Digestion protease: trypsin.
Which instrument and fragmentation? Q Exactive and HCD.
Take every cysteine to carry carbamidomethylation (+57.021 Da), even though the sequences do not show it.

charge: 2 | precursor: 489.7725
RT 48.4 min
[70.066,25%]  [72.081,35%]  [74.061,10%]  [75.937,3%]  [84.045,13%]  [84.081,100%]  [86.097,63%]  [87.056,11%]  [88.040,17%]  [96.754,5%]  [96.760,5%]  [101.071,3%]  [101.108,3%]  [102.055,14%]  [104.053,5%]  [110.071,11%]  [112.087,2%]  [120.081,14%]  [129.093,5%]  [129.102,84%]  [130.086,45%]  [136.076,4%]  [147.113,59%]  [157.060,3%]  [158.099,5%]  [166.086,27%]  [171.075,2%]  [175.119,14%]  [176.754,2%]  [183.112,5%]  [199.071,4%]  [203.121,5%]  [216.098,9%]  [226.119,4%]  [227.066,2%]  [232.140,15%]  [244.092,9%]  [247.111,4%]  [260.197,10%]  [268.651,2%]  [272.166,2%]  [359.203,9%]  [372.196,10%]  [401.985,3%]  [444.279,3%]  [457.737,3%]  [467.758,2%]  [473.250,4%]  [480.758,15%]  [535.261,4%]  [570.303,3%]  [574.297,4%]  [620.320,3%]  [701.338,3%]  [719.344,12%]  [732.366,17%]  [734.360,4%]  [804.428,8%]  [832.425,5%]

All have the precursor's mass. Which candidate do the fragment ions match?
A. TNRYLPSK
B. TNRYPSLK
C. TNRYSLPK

TNRYPSLK, option B. b and y ion matches: 6 for A, 8 for B and 6 for C.

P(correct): 99%
Marked peaks: immonium P at 70.07, a1 at 74.06, immonium K-17 at 84.08, immonium L/I at 86.10, immonium N at 87.06, immonium K at 101.11, immonium R-17 at 112.09, y1-18 at 129.10, y1-17 at 130.09, immonium Y at 136.08, y1 at 147.11, b2-17 at 199.07, b2 at 216.10, y2 at 260.20, b3 at 372.20, y4 at 444.28, precursor-18(2+) at 480.76, b4 at 535.26, b6-18 at 701.34, b6 at 719.34, b7 at 832.43